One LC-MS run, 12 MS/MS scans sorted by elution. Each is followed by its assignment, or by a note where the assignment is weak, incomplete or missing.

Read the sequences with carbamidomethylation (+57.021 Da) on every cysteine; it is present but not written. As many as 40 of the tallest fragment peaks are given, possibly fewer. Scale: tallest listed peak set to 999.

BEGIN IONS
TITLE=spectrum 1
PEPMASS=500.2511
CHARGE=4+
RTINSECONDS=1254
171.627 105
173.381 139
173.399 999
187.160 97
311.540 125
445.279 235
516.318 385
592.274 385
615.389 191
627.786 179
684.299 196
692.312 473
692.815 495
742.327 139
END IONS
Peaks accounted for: 445.279 (y(4)), 516.318 (y(5) +A), 615.389 (y(6) +V), 592.274 (b(10)++), 627.786 (b(11)++ +A), 692.312 (b(12)++ +E), 692.815 (b(12)++ 13C)
Peptide call: RVTGNCTQHQ(deam)AEVANAIK (prob. 0.35) or RVTGNCTQ(deam)HQAEVANAIK (prob. 0.30) or RVTGN(deam)CTQHQAEVANAIK (prob. 0.20)
Protein: Small ribosomal subunit protein bS18 (rpsR, A0A0D8FV83)
Organism: Ferrimicrobium acidiphilum

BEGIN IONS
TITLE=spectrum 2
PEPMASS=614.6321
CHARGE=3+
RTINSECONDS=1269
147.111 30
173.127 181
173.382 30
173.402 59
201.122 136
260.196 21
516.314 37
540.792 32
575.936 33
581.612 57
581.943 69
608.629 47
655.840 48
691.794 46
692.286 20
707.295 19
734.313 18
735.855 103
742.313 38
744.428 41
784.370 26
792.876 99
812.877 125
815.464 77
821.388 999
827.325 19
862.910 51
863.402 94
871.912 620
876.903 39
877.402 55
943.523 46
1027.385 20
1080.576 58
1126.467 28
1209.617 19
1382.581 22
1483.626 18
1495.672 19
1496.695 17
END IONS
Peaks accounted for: 147.111 (y(1) +K), 260.196 (y(2) +I), 516.314 (y(5) +ANA), 744.428 (y(7) +EV), 815.464 (y(8) +A), 943.523 (y(9) +Q), 1080.576 (y(10) +H), 540.792 (y(10)++), 1209.617 (y(11) +Q(deam)), 655.840 (y(12)++ +T), 735.855 (y(13)++ +C), 792.876 (y(14)++ +N), 821.388 (y(15)++ +G), 871.912 (y(16)++ +T), 581.612 (y(16)+++), 201.122 (b(2) +VT), 784.370 (y(14)-NH3++), 812.877 (y(15)-NH3++), 862.910 (y(16)-H2O++), 863.402 (y(16)-NH3++), 173.127 (a(2)), 608.629 (precursor-H2O+++), 581.943 (y(16)+++ 13C)
Peptide call: VTGNCTQ(deam)HQAEVANAIK (prob. 0.98)
Protein: Small ribosomal subunit protein bS18 (rpsR, A0A0D8FV83)
Organism: Ferrimicrobium acidiphilum

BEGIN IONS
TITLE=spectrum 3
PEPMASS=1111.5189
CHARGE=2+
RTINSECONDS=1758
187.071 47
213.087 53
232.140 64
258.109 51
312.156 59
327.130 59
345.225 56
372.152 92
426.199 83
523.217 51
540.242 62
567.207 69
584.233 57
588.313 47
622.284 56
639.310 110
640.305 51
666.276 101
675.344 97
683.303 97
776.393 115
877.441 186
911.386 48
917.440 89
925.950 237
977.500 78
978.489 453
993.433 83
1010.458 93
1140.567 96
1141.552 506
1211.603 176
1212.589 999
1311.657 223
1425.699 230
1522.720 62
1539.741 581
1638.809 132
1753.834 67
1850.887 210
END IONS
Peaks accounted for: 232.140 (y(2) +GR), 345.225 (y(3) +L), 588.313 (y(5) +NQ(deam)), 675.344 (y(6) +S), 776.393 (y(7) +T), 877.441 (y(8) +T), 978.489 (y(9) +T), 1141.552 (y(10) +Y), 1212.589 (y(11) +A), 1311.657 (y(12) +V), 1425.699 (y(13) +N), 1539.741 (y(14) +N), 1638.809 (y(15) +V), 1753.834 (y(16) +D), 1850.887 (y(17) +P), 925.950 (y(17)++), 187.071 (b(2) +AD), 258.109 (b(3) +A), 372.152 (b(4) +N), 584.233 (b(6) +PD), 683.303 (b(7) +V), 911.386 (b(9) +NN), 1010.458 (b(10) +V), 1522.720 (y(14)-NH3), 917.440 (y(17)-NH3++), 567.207 (b(6)-NH3), 666.276 (b(7)-NH3), 993.433 (b(10)-NH3), 213.087 (int. PD), 312.156 (int. PDV), 327.130 (int. NPD), 426.199 (int. NPDV), 540.242 (int. PDVNN), 639.310 (int. PDVNNV)
Peptide call: ADANPDVNNVAYTTTSNQ(deam)LGR (prob. 0.65) or ADANPDVNNVAYTTTSN(deam)QLGR (prob. 0.35)
Protein: cytochrome-c oxidase (ctaC2, A0A0D8FR91)
Organism: Ferrimicrobium acidiphilum

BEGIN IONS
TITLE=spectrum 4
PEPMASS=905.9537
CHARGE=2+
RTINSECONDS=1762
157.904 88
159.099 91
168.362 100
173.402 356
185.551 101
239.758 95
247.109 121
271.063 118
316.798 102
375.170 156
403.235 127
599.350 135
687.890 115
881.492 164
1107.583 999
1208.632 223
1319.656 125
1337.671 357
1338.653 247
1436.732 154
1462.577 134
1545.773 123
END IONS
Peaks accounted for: 403.235 (y(3) +EVR), 599.350 (y(5) +PV), 881.492 (y(8) +GPQ), 1107.583 (y(10) +PE), 1208.632 (y(11) +T), 1337.671 (y(12) +E), 1436.732 (y(13) +V), 375.170 (b(4)), 1319.656 (y(12)-H2O)
Peptide call: GAVM(ox)VETPEGPQPVEVR (prob. 0.90)
Protein: Uncharacterized protein (FEAC_01460, A0A0D8FYK0)
Organism: Ferrimicrobium acidiphilum

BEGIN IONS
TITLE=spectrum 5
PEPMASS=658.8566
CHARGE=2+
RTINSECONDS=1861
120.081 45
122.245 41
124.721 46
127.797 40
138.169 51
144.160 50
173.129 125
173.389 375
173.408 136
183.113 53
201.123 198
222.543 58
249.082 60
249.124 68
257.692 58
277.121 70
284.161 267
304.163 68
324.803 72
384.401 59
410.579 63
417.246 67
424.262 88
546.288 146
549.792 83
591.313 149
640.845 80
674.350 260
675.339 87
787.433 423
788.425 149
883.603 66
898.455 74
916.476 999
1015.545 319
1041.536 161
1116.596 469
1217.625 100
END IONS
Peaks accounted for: 304.163 (y(2) +Q(deam)R), 417.246 (y(3) +L), 546.288 (y(4) +E), 674.350 (y(5) +Q), 787.433 (y(6) +L), 916.476 (y(7) +Q(deam)), 1015.545 (y(8) +V), 1116.596 (y(9) +T), 1217.625 (y(10) +T), 201.123 (b(2) +VT), 898.455 (y(7)-H2O), 549.792 (y(9)-H2O++), 183.113 (b(2)-H2O), 284.161 (b(3)-H2O), 173.129 (a(2))
Peptide call: VTTVQ(deam)LQELQ(deam)R (prob. 0.95)
Protein: 50S ribosomal protein L25 (rplY, A0A0D8FUX0)
Organism: Ferrimicrobium acidiphilum

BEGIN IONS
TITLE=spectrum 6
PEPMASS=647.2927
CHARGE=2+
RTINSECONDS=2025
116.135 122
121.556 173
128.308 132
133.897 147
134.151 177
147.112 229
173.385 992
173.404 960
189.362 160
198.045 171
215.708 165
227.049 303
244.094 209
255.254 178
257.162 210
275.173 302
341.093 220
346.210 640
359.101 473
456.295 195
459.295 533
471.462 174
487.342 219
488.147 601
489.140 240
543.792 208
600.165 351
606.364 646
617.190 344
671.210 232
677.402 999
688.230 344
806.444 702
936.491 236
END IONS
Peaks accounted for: 147.112 (y(1) +K), 275.173 (y(2) +Q), 346.210 (y(3) +A), 459.295 (y(4) +L), 606.364 (y(5) +F), 677.402 (y(6) +A), 806.444 (y(7) +E), 359.101 (b(3) +CTN(-nh3)), 488.147 (b(4) +E), 617.190 (b(5) +E), 688.230 (b(6) +A), 257.162 (y(2)-H2O), 341.093 (b(3)-H2O), 600.165 (b(5)-NH3)
Peptide call: CTN(-nh3)EEAFLAQK (prob. 0.55)

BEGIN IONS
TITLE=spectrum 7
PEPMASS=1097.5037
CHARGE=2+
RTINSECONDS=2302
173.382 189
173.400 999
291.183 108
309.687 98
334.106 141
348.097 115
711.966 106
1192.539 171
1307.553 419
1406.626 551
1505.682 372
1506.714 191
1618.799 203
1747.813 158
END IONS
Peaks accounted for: 1192.539 (y(11)), 1307.553 (y(12) +D), 1406.626 (y(13) +V), 1505.682 (y(14) +V), 1618.799 (y(15) +L), 1747.813 (y(16) +E), 334.106 (b(3) +M(ox)GE)
Peptide call: M(ox)GEIELVVDCDVIQ(deam)ADGGTR (prob. 0.75)

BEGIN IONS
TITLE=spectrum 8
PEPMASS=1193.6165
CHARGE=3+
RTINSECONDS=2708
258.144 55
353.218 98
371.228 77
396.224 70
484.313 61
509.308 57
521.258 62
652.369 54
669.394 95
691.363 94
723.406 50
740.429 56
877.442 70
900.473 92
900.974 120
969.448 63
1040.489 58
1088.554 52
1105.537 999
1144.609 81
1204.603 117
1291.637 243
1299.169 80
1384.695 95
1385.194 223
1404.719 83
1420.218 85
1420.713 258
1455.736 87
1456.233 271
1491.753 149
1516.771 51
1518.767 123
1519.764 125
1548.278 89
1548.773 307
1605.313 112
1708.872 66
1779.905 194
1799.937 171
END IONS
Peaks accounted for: 521.258 (y(5)), 691.363 (y(7) +GL), 877.442 (y(8) +W), 1105.537 (y(10) +PM), 1204.603 (y(11) +V), 1291.637 (y(12) +S), 1404.719 (y(13) +L), 1518.767 (y(14) +N), 1799.937 (y(17) +PAL), 900.473 (y(17)++), 1384.695 (y(27)++), 1420.218 (y(28)++ +A), 1455.736 (y(29)++ +A), 1548.278 (y(31)++ +NA), 258.144 (b(3) +AVS), 371.228 (b(4) +L), 484.313 (b(5) +L), 669.394 (b(7) +NA), 740.429 (b(8) +A), 1708.872 (b(18)), 1779.905 (b(19) +A), 1144.609 (b(24)++), 353.218 (b(4)-H2O), 652.369 (b(7)-NH3), 723.406 (b(8)-NH3), 396.224 (int. PALN), 509.308 (int. PALNL), 900.974 (y(17)++ 13C), 1385.194 (y(27)++ 13C), 1420.713 (y(28)++ 13C), 1456.233 (y(29)++ 13C), 1519.764 (y(14) 13C), 1548.773 (y(31)++ 13C)
Peptide call: AVSLLNAAAGN(deam)GIAHTM(ox)VAPALNLSVPMWGLSGTEK (prob. 0.65)

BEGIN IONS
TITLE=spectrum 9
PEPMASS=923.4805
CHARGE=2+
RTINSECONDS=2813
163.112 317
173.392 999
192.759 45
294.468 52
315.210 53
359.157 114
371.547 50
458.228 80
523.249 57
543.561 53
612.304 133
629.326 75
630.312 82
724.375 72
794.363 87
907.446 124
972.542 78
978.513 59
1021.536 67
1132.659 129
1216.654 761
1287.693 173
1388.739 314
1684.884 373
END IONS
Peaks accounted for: 794.363 (y(7)), 907.446 (y(8) +L), 1216.654 (y(11) +PVL), 1287.693 (y(12) +A), 1388.739 (y(13) +T), 359.157 (b(4)), 458.228 (b(5) +V), 630.312 (b(7) +TA), 612.304 (b(7)-H2O)
Peptide call: TAADVTAPVLLAAW(ox)AM(ox)GR (prob. 0.35)

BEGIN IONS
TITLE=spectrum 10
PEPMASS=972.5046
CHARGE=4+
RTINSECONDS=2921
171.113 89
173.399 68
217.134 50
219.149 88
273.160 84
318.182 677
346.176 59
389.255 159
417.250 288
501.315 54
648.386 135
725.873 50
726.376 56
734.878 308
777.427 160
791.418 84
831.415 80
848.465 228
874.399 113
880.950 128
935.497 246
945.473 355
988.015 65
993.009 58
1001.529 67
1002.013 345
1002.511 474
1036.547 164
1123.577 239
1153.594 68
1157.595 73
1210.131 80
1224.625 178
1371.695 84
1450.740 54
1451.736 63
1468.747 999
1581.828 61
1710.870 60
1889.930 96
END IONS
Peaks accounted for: 501.315 (y(4)), 648.386 (y(5) +F), 777.427 (y(6) +E), 848.465 (y(7) +A), 935.497 (y(8) +S), 1036.547 (y(9) +T), 1123.577 (y(10) +S), 1224.625 (y(11) +T), 1371.695 (y(12) +F), 1468.747 (y(13) +P), 734.878 (y(13)++), 1581.828 (y(14) +L), 791.418 (y(14)++), 1710.870 (y(15) +E), 1157.595 (y(32)+++), 171.113 (b(2) +AV), 318.182 (b(3) +F), 417.250 (b(4) +V), 1153.594 (b(22)++), 1210.131 (b(23)++ +L), 1450.740 (y(13)-H2O), 725.873 (y(13)-H2O++), 389.255 (a(4)), 346.176 (int. PFT), 726.376 (y(13)-H2O++ 13C), 1451.736 (y(13)-H2O 13C)
Peptide call: AVFVPNASYSGPVKPSLSQ(deam)FVELPFTSTSAEFNVLR (prob. 0.40) or AVFVPN(deam)ASYSGPVKPSLSQFVELPFTSTSAEFNVLR (prob. 0.40)

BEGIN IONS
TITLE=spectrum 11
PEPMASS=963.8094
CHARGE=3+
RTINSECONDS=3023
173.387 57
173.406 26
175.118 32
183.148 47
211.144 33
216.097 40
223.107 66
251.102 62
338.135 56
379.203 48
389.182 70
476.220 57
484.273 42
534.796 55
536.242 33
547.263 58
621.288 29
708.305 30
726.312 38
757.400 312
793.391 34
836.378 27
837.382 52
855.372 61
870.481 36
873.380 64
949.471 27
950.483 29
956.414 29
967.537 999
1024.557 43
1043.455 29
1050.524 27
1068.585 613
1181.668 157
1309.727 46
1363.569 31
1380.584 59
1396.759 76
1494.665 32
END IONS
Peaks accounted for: 175.118 (y(1) +R), 476.220 (y(3) +WD), 547.263 (y(4) +A), 757.400 (y(6) +PI), 379.203 (y(6)++), 870.481 (y(7) +L), 967.537 (y(8) +P), 484.273 (y(8)++), 1068.585 (y(9) +T), 534.796 (y(9)++), 1181.668 (y(10) +I), 1309.727 (y(11) +Q), 1396.759 (y(12) +S), 251.102 (b(2) +SY), 338.135 (b(3) +S), 726.312 (b(6) +PTW(kyn)), 873.380 (b(7) +F), 1380.584 (b(11)), 708.305 (b(6)-H2O), 855.372 (b(7)-H2O), 956.414 (b(8)-H2O), 223.107 (a(2)), 183.148 (int. PL-CO), 211.144 (int. PL), 216.097 (int. SQ), 389.182 (int. PTW(kyn))
Peptide call: SYSPTW(kyn)FTYNELSQITPLPIAWDR (prob. 0.90)
Protein: Periplasmic oligopeptide-binding protein (oppA, A0A0D8FXN5)
Organism: Ferrimicrobium acidiphilum

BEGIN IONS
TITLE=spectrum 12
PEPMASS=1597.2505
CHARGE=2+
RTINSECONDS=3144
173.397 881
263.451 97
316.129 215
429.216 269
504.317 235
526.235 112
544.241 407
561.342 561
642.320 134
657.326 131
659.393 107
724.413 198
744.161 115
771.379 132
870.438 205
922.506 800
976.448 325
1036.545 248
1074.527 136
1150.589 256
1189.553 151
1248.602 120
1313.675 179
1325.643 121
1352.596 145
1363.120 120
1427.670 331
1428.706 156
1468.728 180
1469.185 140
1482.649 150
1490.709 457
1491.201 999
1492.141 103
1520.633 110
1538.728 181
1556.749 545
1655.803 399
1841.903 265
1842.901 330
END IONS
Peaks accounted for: 504.317 (y(4)), 561.342 (y(5) +G), 724.413 (y(6) +Y), 922.506 (y(8) +PT), 1036.545 (y(9) +N), 1150.589 (y(10) +N), 1313.675 (y(11) +Y), 1427.670 (y(12) +N), 1556.749 (y(13) +E), 1655.803 (y(14) +V), 1841.903 (y(15) +W), 1490.709 (y(24)++), 642.320 (b(5)), 870.438 (b(7) +DL), 1074.527 (b(9) +GF), 1189.553 (b(10) +D), 1352.596 (b(11) +Y), 1538.728 (y(13)-H2O), 316.129 (int. PW(diox)), 429.216 (int. PW(diox)I), 544.241 (int. PW(diox)ID), 657.326 (int. PW(diox)IDL), 1491.201 (y(24)++ 13C), 1842.901 (y(15) 13C)
Peptide call: VNPW(diox)IDLGFDYWVENYNNPTYGPLFK (prob. 0.85)
Protein: Periplasmic oligopeptide-binding protein (oppA, A0A0D8FXN5)
Organism: Ferrimicrobium acidiphilum

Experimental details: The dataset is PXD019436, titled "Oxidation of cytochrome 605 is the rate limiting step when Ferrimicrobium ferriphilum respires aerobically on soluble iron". Species of origin: Ferrimicrobium acidiphilum DSM 19497. The sample: run type: fraction series; strain: DSM 19497; material: cells; fraction: basic reverse phase fraction 05. The protease used was trypsin. The instrument in this experiment was Orbitrap Fusion; ions were fragmented by HCD.